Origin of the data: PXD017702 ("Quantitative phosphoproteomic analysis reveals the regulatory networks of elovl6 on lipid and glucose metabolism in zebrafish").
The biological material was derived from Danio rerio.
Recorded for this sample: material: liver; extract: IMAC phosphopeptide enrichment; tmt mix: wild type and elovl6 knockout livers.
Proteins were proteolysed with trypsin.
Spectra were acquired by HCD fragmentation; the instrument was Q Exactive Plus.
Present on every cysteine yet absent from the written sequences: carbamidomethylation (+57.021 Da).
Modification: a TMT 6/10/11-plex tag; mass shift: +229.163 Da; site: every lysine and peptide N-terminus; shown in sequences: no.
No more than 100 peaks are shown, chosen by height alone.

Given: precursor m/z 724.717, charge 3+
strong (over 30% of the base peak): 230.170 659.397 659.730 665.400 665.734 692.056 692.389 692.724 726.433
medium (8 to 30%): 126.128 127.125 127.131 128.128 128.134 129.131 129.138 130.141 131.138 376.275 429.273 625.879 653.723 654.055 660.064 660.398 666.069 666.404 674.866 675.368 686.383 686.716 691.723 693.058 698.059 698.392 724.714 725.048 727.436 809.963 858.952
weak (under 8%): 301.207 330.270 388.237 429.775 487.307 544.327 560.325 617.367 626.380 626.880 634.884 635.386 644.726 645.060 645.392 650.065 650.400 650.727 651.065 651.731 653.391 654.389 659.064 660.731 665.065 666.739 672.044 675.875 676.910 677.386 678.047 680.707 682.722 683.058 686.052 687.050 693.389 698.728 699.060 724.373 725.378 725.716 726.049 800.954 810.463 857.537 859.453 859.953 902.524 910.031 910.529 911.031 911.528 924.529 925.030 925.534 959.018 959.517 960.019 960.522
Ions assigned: 376.275: y1 | 857.537: y5 | 429.273: y5^2 | 674.866: y9^2 | 301.207: b1 | 388.237: b2 | 487.307: b3 | 544.327: b4 | 625.879: y9-H3PO4^2 | 726.433: b6-H3PO4 | 692.056: precursor-H3PO4^3 | 724.714: precursor^3 | 230.170: cleaved tag | 126.128: tag reporter | 127.125: tag reporter | 127.131: tag reporter | 128.128: tag reporter | 128.134: tag reporter | 129.131: tag reporter | 129.138: tag reporter | 130.141: tag reporter | 131.138: tag reporter | 429.775: y5^2 iso1 | 626.380: y9-H3PO4^2 iso1 | 626.880: y9-H3PO4^2 iso2 | 675.368: y9^2 iso1 | 675.875: y9^2 iso2 | 692.389: precursor-H3PO4^3 iso1 | 692.724: precursor-H3PO4^3 iso2 | 693.058: precursor-H3PO4^3 iso3 | 725.048: precursor^3 iso1 | 725.378: precursor^3 iso2 | 725.716: precursor^3 iso3 | 727.436: b6-H3PO4 iso1
Best hit: ASVGVT[Phospho]PGRT[Phospho]PLRDK, 99%
Mods: phosphorylation on T6 and phosphorylation on T10; Elemental formula: C82[13C]8H158N24[15N]2O31P2; Monoisotopic mass: 2171.1271 Da; Bond coverage: 7 of 14; Source protein: Cell division cycle 5-like protein isoform X1 (cdc5l, A0AC58HMF3); Protein's organism: Danio rerio; Measured neutral mass: 2171.129 Da